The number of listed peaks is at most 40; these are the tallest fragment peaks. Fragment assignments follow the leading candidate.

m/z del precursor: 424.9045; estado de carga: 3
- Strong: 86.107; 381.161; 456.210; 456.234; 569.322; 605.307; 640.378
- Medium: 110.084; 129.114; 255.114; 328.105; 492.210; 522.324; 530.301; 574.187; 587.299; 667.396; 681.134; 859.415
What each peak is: {"b4": 456.234, "b5": 569.322, "imm(R)": 129.114}
Possible peptides:
1. NNARLDNLSKK (60%)

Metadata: Sample conditions: organism: Helicobacter pylori. Digestion was done with trypsin.